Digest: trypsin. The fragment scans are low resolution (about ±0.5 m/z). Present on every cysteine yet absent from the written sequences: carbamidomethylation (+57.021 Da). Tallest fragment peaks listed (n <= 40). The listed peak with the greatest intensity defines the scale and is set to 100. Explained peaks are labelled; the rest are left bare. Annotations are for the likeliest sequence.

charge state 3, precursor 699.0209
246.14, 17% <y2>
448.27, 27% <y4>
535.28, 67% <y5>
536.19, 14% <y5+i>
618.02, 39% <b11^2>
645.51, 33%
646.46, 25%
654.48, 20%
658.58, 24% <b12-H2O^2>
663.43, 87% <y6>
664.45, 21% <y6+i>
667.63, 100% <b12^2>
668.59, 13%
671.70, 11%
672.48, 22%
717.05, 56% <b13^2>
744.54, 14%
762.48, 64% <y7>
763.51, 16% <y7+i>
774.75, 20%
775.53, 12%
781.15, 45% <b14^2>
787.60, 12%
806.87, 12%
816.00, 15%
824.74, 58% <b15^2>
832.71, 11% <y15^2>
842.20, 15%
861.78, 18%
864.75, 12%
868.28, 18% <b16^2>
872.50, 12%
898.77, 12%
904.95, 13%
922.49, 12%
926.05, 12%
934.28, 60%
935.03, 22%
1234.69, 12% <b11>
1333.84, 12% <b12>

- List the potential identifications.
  {"GLFNDPSKVEFVVQSSDAR": "99%"}

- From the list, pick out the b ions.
  b11, b12, b13, b14, b15 and b16.